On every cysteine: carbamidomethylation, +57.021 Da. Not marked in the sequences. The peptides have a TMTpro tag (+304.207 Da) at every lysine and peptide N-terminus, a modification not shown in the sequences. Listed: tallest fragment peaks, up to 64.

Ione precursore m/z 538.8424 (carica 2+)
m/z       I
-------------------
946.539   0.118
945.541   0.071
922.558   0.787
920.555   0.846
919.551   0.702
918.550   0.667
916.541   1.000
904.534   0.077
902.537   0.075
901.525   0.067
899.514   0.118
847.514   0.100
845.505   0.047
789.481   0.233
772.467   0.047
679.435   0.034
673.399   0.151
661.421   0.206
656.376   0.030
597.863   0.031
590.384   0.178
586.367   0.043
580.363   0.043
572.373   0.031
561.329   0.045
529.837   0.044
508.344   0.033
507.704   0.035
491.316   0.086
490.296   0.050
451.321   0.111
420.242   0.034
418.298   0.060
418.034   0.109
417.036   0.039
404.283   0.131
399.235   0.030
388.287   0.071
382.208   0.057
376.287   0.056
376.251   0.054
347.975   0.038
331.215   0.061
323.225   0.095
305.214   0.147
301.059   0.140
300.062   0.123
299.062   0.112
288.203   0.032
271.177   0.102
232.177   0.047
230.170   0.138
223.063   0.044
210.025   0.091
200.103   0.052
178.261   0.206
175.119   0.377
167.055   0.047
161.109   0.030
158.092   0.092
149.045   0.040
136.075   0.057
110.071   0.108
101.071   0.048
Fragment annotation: imm Q (101.071); y1-NH3 (158.092); y1 (175.119); y2-NH3 (271.177); y2 (288.203); intact tag (305.214); a1 (376.287); y3-NH3 (399.235); b1 (404.283); b2 (491.316); precursor-H2O²⁺ (529.837); b3-H2O (572.373); y5 (586.367); b3 (590.384); y6-NH3 (656.376); b4 (661.421); y6 (673.399); b5 (789.481)
Best candidate: VSVAQLR - 99%
PTMs: only the fixed ones
Precursor error: +2.6 ppm
Intensity explained: 22%
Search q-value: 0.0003
From protein: Supervillin (Svil, Q8K4L3)
Protein positions: 553-559

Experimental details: Sample organism: Mus musculus. Sample details: material: heart. Proteolysis was carried out with trypsin. These are HCD spectra acquired on Orbitrap Fusion Lumos.